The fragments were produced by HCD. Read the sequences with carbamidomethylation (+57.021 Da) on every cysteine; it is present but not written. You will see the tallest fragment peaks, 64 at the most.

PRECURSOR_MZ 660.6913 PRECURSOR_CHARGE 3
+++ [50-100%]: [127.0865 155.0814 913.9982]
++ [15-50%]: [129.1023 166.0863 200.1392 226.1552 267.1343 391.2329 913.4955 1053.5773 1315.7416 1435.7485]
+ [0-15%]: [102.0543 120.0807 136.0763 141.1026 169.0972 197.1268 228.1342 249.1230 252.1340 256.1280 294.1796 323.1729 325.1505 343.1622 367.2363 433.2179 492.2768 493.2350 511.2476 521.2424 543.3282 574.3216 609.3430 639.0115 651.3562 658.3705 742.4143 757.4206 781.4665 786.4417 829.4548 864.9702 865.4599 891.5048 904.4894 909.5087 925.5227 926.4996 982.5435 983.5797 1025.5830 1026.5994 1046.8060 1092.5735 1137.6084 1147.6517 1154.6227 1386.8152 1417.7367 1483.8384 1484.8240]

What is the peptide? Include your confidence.
GPPASSPAPAPKFSPVTPKF
Chance of being right: 99%

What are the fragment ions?
120.0807 = F immonium, 127.0865 = a2, 141.1026 = int(PA-CO), 155.0814 = b2, 166.0863 = y1, 169.0972 = int(PA), 197.1268 = int(PV), 226.1552 = int(PK), 252.1340 = b3, 256.1280 = int(PAS), 294.1796 = y2, 323.1729 = b4, 343.1622 = int(PASS), 391.2329 = y3, 492.2768 = y4, 511.2476 = int(PASSPA), 574.3216 = y10++, 658.3705 = y12++, 742.4143 = y14++, 757.4206 = y7-H2O, 829.4548 = y16++, 864.9702 = y17++, 904.4894 = y8-H2O, 913.4955 = y18++, 913.9982 = y18++ isotope, 1147.6517 = y10, 1315.7416 = y12, 1483.8384 = y14